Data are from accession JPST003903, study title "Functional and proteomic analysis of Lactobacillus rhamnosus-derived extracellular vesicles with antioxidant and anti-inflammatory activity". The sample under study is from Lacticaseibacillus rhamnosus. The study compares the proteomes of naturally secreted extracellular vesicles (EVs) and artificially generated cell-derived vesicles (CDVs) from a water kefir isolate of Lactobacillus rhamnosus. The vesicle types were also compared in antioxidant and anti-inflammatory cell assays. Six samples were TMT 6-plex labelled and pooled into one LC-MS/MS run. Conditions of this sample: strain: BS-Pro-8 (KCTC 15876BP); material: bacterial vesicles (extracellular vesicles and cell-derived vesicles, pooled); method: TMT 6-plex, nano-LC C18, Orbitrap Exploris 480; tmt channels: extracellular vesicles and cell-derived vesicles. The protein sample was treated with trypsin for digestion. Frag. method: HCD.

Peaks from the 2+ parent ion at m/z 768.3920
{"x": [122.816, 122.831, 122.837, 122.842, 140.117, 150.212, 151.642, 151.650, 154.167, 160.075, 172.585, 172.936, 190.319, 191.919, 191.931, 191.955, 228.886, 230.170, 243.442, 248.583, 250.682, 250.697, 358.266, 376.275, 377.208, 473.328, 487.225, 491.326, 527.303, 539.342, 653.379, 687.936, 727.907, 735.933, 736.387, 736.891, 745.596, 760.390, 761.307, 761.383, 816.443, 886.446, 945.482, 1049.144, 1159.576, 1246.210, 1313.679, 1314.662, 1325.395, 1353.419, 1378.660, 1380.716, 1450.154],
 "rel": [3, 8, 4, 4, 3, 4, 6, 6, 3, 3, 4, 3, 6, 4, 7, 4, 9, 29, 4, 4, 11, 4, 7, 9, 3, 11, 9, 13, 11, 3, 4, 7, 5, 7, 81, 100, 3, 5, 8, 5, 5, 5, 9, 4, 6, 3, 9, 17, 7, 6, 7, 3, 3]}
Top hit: [TMT6plex]-M[Oxidation]VDEYNYK[TMT6plex]
Conf.: probable, 90%
Other candidates: none
Modified residues: a TMT 6/10/11-plex tag on the N-terminus, oxidation on M1 and a TMT 6/10/11-plex tag on K8
Molecular formula: C63[13C]8H108N12[15N]2O21S
Theoretical neutral mass: 1534.7743 Da
Error: -3.2 ppm
Matched intensity: 17%
Order not shown by the fragments: V2-D3
Explained peaks: 230.170 [whole tag], 358.266 [y1-H2O], 376.275 [y1], 377.208 [b1], 527.303 [b3-CH4SO], 539.342 [y2], 653.379 [y3], 816.443 [y4], 945.482 [y5], 1159.576 [y7]